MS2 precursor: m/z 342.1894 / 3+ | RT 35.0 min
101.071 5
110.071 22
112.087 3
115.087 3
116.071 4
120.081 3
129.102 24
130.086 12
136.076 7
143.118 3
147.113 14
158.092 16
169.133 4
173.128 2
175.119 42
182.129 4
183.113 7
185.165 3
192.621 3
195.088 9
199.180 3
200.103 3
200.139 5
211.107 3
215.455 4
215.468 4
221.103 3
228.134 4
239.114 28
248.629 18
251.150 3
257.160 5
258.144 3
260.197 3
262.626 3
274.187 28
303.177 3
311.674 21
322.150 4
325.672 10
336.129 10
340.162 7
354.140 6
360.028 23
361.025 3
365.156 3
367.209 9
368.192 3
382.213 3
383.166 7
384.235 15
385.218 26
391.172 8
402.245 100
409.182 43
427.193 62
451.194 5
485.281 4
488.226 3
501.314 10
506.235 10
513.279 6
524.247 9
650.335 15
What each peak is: 402.245 (y3), 427.193 (b4), 409.182 (b4-H2O), 175.119 (y1), 239.114 (b2), 274.187 (y2), 385.218 (y3-NH3), 110.071 (imm(H)), 158.092 (y1-NH3), 384.235 (y3-H2O), 506.235 (b5-H2O), 501.314 (y4), 524.247 (b5), 340.162 (b3), 101.071 (imm(Q)), 200.139 (internal VQ-CO), 257.160 (y2-NH3), 322.150 (b3-H2O), 228.134 (internal VQ), 112.087 (imm(R-NH3)), 262.626 (b5^2), 221.103 (b2-H2O)
Top hit: THTSPVQVR - highly likely, 95%
PTMs: none
Elemental formula: C43H73N15O14
Calculated monoisotopic mass: 1023.5461 Da
Precursor mass error: +0.2 ppm
Explained intensity: 61%
Bond coverage: 7 of 8
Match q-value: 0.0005
Order taken from the database: T1-H2

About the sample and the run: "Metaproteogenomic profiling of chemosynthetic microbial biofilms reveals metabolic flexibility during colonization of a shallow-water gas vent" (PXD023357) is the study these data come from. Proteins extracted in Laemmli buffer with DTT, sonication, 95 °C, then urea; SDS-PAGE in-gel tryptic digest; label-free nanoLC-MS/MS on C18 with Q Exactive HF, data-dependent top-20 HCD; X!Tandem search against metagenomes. Sample conditions: organism: microbial mat metagenome (Epsilon- and Gammaproteobacteria); material: filamentous microbial biofilm; setting: shallow-water marine gas vent, about 3 m depth; extract: total protein, Laemmli buffer and urea, in-gel trypsin digest; method: label-free nanoLC-MS/MS, C18, Q Exactive HF, data-dependent acquisition. Digestion: trypsin.